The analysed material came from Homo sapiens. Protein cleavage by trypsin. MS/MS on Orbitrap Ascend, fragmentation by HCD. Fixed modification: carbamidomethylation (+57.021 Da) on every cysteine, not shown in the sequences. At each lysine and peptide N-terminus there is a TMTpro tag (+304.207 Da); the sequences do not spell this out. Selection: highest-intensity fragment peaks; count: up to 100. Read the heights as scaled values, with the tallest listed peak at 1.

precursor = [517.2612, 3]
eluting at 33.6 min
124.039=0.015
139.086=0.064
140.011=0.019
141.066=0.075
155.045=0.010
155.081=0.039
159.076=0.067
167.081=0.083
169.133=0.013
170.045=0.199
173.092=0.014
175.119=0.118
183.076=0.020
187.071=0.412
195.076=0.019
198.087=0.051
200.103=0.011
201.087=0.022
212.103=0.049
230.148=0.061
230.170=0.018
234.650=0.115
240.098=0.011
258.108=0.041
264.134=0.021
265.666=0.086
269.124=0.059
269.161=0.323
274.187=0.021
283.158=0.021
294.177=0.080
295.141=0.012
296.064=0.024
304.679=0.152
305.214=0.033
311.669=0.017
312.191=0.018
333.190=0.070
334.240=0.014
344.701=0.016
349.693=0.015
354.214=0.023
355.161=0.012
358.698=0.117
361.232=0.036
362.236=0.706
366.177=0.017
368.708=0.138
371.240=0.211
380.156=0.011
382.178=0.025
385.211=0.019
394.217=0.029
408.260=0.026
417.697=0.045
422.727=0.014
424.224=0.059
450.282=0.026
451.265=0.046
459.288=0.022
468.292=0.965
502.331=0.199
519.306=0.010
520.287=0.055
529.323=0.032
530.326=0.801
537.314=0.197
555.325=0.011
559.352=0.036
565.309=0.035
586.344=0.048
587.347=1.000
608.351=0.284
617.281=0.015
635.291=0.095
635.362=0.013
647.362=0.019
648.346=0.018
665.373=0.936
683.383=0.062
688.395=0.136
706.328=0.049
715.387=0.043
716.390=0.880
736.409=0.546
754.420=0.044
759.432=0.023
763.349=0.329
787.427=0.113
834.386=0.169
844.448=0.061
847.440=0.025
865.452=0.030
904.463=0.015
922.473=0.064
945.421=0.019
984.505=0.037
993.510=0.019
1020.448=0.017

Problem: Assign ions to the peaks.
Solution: 175.12 -> y1 +R | 274.19 -> y2 +V | 371.24 -> y3 +P | 468.29 -> y4 +P | 234.65 -> y4^2 | 635.29 -> y5 +S(ph) | 706.33 -> y6 +A | 763.35 -> y7 +G | 382.18 -> y7^2 | 834.39 -> y8 +A | 417.70 -> y8^2 | 1020.45 -> y10 +GE | 362.24 -> b1 +G | 459.29 -> b2 +P | 530.33 -> b3 +A | 587.35 -> b4 +G | 716.39 -> b5 +E | 787.43 -> b6 +A | 844.45 -> b7 +G | 354.21 -> y3-NH3 | 450.28 -> y4-H2O | 451.27 -> y4-NH3 | 537.31 -> y5-H3PO4 | 617.28 -> y5-H2O | 269.16 -> y5-H3PO4^2 | 608.35 -> y6-H3PO4 | 304.68 -> y6-H3PO4^2 | 665.37 -> y7-H3PO4 | 333.19 -> y7-H3PO4^2 | 736.41 -> y8-H3PO4 | 368.71 -> y8-H3PO4^2 | 865.45 -> y9-H3PO4 | 945.42 -> y9-H2O | 922.47 -> y10-H3PO4 | 993.51 -> y11-H3PO4 | 984.51 -> b9-H3PO4 | 334.24 -> a1 | 502.33 -> a3 | 559.35 -> a4 | 688.40 -> a5 | 759.43 -> a6 | 159.08 -> internal GE-CO | 173.09 -> internal EA-CO | 183.08 -> internal EA-H2O | 187.07 -> internal GE | 200.10 -> internal AGA | 201.09 -> internal EA | 240.10 -> internal AGE-H2O | 258.11 -> internal AGE | 296.06 -> internal GAS(ph) | 355.16 -> internal PAGE | 305.21 -> tag ion

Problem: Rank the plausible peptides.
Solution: GPAGEAGAS(ph)PPVR
Confidence in the match: 99%

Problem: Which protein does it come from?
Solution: Beta-2-syntrophin (SNTB2, Q13425), residues 102 to 114.

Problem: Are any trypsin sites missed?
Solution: There are none.